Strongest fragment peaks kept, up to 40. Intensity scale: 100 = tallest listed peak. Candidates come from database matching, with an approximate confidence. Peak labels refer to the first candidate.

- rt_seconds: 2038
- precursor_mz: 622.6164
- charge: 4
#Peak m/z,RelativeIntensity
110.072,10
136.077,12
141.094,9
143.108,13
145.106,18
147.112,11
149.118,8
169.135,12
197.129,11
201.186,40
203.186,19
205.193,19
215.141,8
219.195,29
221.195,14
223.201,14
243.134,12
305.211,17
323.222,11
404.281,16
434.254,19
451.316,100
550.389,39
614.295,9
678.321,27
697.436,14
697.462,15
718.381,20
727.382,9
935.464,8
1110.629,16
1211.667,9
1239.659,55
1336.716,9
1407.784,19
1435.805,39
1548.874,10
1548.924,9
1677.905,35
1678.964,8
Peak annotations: 451.316: y1 +K[iTRAQ8plex], 550.389: y2 +V, 697.462: y3 +F, 434.254: b1 +[iTRAQ8plex]-E, 678.321: b3 +ED, 1110.629: b4 +K[iTRAQ8plex], 1239.659: b5 +E, 1336.716: b6 +P, 1435.805: b7 +V, 1548.874: b8 +I, 1677.905: b9 +E, 1211.667: a5, 1407.784: a7, 169.135: PV-28 internal, 197.129: PV internal, 243.134: IE internal, 305.211: intact tag
Candidate peptides:
* [iTRAQ8plex]-EEDK[iTRAQ8plex]EPVIELFVK[iTRAQ8plex], probability 99%
Modifications: an iTRAQ 8-plex tag on the N-terminus, an iTRAQ 8-plex tag on K4 and an iTRAQ 8-plex tag on K13; Chemical formula: C93[13C]21H187N24[15N]3O33; Monoisotopic mass: 2486.4400 Da; Error: -1.4 ppm; Matched intensity: 57%; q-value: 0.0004; Species: Felis catus; Precursor neutral mass: 2486.436 Da

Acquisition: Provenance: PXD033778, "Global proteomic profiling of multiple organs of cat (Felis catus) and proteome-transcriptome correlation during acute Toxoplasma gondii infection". Sample: Felis catus. The sample: time: 7 days post-infection. Digestion was done with trypsin. Instrument = TripleTOF 5600.